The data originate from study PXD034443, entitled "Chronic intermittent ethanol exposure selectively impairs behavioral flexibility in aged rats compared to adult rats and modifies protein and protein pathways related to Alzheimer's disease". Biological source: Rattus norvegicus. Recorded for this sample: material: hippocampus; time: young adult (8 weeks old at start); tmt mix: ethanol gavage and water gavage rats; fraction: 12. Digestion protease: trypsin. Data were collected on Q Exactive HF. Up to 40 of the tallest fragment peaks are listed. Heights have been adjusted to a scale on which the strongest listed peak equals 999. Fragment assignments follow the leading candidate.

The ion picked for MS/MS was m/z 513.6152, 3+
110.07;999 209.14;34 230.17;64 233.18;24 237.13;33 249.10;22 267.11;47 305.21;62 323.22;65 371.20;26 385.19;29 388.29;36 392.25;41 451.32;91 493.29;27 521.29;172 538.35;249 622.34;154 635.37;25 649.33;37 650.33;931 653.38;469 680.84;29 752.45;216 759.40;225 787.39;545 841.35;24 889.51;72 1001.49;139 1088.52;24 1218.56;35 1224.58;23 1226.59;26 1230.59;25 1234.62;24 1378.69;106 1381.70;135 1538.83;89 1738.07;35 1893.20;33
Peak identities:
  451.32 y1
  538.35 y2
  653.38 y3
  752.45 y4
  889.51 y5
  392.25 b1
  521.29 b2
  650.33 b3
  787.39 b4
  1001.49 b6
  1088.52 b7
  635.37 y3-H2O
  385.19 b4-H2O++
  493.29 a2
  622.34 a3
  759.40 a4
  1538.83 precursor
  209.14 internal HV-CO
  237.13 internal HV
  249.10 internal EH-H2O
  267.11 internal EH
  110.07 imm H
  305.21 whole tag
Best match: (tmtpro)-SEEHVDSK(tmtpro)
Chance of being right: 99%
Modified residues: a TMTpro tag on the N-terminus and a TMTpro tag on K8
Elemental formula: C53[13C]14H109N13[15N]4O23
Theoretical neutral mass: 1537.8233 Da
Precursor error: +0.3 ppm
Share of listed intensity explained: 86%
Bond coverage: 7 of 7
Precursor neutral mass: 1537.824 Da
Order taken from the database: none